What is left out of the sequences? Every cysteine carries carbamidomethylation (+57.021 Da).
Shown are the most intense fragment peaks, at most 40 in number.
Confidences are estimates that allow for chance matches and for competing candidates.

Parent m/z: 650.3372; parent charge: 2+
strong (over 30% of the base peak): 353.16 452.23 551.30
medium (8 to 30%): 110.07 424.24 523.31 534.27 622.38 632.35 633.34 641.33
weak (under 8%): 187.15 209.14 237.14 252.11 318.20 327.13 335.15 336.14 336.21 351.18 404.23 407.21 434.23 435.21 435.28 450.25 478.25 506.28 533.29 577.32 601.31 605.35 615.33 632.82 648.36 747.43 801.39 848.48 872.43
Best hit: EQGHTVMIATGR
Probability correct: 65%
Peak assignments: imm H at 110.07, y4+ at 404.23, parent-H2O++ at 641.33, y6+ at 648.36, y7+ at 747.43, y8+ at 848.48

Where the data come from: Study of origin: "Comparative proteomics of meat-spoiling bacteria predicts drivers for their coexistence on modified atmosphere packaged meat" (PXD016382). Sample details: material: bacterial cells; medium: meat simulation medium; time: exponential growth phase. Protease for the digest: trypsin. Instrument: Q Exactive HF-X (fragmentation by HCD).